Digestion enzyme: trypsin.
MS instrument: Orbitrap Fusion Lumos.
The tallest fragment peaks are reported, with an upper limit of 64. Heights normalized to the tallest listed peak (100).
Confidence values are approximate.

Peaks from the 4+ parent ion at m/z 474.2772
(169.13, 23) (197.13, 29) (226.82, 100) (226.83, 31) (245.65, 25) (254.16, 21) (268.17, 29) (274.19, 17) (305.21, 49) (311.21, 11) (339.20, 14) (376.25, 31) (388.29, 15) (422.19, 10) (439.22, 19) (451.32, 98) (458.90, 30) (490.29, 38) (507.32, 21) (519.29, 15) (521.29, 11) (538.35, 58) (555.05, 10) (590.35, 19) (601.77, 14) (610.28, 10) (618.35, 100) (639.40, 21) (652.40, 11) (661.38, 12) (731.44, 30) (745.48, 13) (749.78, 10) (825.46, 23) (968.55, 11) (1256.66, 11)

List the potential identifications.
[TMTpro]-ANQLPVAAADTSK[TMTpro]
P(correct): 99%

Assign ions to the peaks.
internal PV-CO = 169.13 | internal PV = 197.13 | internal PVA = 268.17 | tag ion = 305.21 | internal QLP = 339.20 | b1 = 376.25 | y1 = 451.32 | b2 = 490.29 | y2 = 538.35 | a3 = 590.35 | b3 = 618.35 | y3 = 639.40 | b4 = 731.44 | y5 = 825.46

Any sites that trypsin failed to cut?
Zero.

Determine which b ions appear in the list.
b1, b2, b3 and b4.